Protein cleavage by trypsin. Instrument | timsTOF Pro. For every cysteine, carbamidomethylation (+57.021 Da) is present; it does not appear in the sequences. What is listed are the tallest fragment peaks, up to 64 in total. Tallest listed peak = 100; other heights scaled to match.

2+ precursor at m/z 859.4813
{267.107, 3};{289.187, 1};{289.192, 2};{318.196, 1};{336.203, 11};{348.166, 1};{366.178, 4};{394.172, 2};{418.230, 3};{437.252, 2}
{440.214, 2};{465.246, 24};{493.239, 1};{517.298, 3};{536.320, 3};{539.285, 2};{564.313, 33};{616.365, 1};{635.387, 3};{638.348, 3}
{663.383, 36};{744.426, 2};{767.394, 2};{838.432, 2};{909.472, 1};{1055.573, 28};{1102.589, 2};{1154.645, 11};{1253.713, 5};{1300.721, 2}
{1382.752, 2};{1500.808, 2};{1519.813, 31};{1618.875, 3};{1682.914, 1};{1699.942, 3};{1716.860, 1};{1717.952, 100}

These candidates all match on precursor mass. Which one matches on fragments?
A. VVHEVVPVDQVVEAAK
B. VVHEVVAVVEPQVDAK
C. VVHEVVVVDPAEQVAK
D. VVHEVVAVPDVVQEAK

A
Match counts for b and y ions: 18 for A, 11 for B, 11 for C and 11 for D.

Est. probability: 0.99
Identified fragments: precursor (1717.95) | b6 (663.38) | b5 (564.31) | y14 (1519.81) | y10 (1055.57) | b4 (465.25) | b3 (336.20) | y11 (1154.65) | y12 (1253.71) | internal-VHE (366.18) | a5 (536.32) | y15 (1618.88) | y4 (418.23) | a6 (635.39) | internal-HE (267.11) | y5 (517.30) | internal-PVDQVV (638.35) | internal-PVDQ (440.21) | a4 (437.25) | b10 (1102.59) | y7 (744.43) | b14 (1500.81) | y13 (1382.75) | internal-PVDQV (539.29) | b12 (1300.72) | y3 (289.19) | b3-H2O (318.20) | y6 (616.37) | internal-VHE-H2O (348.17)